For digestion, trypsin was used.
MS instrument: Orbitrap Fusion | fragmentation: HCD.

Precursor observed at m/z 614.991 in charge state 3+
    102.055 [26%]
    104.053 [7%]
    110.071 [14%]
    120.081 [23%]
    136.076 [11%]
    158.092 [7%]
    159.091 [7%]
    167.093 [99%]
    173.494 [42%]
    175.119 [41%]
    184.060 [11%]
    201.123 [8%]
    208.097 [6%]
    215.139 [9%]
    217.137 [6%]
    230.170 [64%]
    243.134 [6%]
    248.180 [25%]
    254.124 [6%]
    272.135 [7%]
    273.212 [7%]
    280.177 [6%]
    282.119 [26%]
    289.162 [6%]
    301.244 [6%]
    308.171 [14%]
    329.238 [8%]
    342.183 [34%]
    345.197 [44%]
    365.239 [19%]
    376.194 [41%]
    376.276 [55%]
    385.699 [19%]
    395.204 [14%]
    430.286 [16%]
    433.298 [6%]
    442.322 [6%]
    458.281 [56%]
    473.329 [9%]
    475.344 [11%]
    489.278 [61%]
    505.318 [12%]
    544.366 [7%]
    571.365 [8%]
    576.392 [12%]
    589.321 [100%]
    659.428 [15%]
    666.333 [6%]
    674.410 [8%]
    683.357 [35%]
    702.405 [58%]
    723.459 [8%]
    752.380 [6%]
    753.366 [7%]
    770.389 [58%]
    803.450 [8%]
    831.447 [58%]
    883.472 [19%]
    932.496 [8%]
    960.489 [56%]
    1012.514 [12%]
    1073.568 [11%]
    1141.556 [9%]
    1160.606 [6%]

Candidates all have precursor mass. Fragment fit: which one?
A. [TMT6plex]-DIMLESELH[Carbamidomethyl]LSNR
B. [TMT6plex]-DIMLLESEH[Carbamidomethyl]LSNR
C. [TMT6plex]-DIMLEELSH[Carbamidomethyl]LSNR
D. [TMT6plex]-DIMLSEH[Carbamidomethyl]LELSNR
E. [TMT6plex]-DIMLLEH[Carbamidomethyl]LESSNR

Option: C; peptide: [TMT6plex]-DIMLEELSH[Carbamidomethyl]LSNR.

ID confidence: good, 90%
Ions assigned:
102.055  immonium E
104.053  immonium M
110.071  immonium H
158.092  y1-NH3
175.119  y1
201.123  internal-LS
215.139  internal-LE-CO
230.170  tag ion
243.134  internal-LE
254.124  internal-SH[Carbamidomethyl]-CO
272.135  y2-NH3
280.177  internal-H[Carbamidomethyl]L-CO
282.119  internal-SH[Carbamidomethyl]
289.162  y2
308.171  internal-H[Carbamidomethyl]L
342.183  y5^2
345.197  b1
376.194  y3
385.699  y6^2
395.204  internal-LSH[Carbamidomethyl]
430.286  a2
458.281  b2
489.278  y4
589.321  b3
666.333  y5-NH3
674.410  a4
683.357  y5
702.405  b4
752.380  y6-H2O
753.366  y6-NH3
770.389  y6
803.450  a5
831.447  b5
883.472  y7
932.496  a6
960.489  b6
1012.514  y8
1073.568  b7
1141.556  y9
1160.606  b8